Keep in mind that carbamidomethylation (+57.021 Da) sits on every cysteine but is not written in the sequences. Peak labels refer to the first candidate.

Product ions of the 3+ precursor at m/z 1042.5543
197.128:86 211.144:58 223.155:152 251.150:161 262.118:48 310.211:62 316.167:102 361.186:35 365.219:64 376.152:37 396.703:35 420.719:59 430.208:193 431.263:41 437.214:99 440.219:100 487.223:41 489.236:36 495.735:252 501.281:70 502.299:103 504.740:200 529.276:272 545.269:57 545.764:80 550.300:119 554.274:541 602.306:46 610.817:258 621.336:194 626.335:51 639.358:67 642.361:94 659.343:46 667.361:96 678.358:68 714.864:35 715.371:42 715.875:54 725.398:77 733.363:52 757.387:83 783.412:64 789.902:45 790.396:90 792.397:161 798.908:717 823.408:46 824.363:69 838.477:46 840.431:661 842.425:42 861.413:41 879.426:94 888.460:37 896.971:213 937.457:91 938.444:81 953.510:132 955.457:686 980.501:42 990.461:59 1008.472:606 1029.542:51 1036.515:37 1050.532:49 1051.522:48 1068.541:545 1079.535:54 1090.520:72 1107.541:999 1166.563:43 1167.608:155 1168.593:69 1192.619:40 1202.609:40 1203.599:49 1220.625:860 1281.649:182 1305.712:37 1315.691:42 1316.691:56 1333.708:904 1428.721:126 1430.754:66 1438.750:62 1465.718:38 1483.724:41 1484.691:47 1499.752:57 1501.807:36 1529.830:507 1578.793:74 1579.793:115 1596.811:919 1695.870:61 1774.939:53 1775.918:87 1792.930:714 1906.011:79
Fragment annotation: 431.263 is y4; 502.299 is y5; 639.358 is y6; 783.412 is y8; 840.431 is y9; 420.719 is y9^2; 955.457 is y10; 1068.541 is y11; 1167.608 is y12; 1281.649 is y13; 1428.721 is y14; 714.864 is y14^2; 1499.752 is y15; 1596.811 is y16; 798.908 is y16^2; 1695.870 is y17; 1792.930 is y18; 896.971 is y18^2; 1906.011 is y19; 953.510 is y19^2; 251.150 is b2; 437.214 is b4; 550.300 is b5; 621.336 is b6; 678.358 is b7; 792.397 is b8; 396.703 is b8^2; 879.426 is b9; 440.219 is b9^2; 1008.472 is b10; 504.740 is b10^2; 1107.541 is b11; 554.274 is b11^2; 1220.625 is b12; 610.817 is b12^2; 1333.708 is b13; 667.361 is b13^2; 1430.754 is b14; 1529.830 is b15; 823.408 is y9-NH3; 1050.532 is y11-H2O; 1051.522 is y11-NH3; 1578.793 is y16-H2O; 1579.793 is y16-NH3; 789.902 is y16-H2O^2; 790.396 is y16-NH3^2; 1775.918 is y18-NH3; 888.460 is y18-NH3^2; 861.413 is b9-H2O; 990.461 is b10-H2O; 495.735 is b10-H2O^2; 1090.520 is b11-NH3; 545.269 is b11-H2O^2; 545.764 is b11-NH3^2; 1202.609 is b12-H2O; 1203.599 is b12-NH3; 602.306 is b12-NH3^2; 1315.691 is b13-H2O; 1316.691 is b13-NH3; 223.155 is a2; 1305.712 is a13; 197.128 is PV internal; 211.144 is LP internal; 262.118 is FN internal; 310.211 is LPV internal; 316.167 is PAF internal; 361.186 is FNV internal; 365.219 is PVPA internal; 430.208 is PAFN internal; 529.276 is PAFNV internal; 642.361 is PAFNVI internal; 715.371 is y14^2+i; 715.875 is y14^2+2i
Ranking:
1. HIADLAGNSEVILPVPAFNVIN[+0.9840]GGSHAGNKL (0.99)
Mods: deamidation on N22
Elemental formula: C139H221N39O43
Monoisotopic mass: 3124.6305 Da
Share of listed intensity explained: 91%
Precursor neutral mass: 3124.641 Da

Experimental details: In terms of species, the sample is from Homo sapiens. Experimental condition: material: cell lysate tryptic digest; method: 1D RP UHPLC-MS/MS, 600 min gradient. Frag. method: HCD.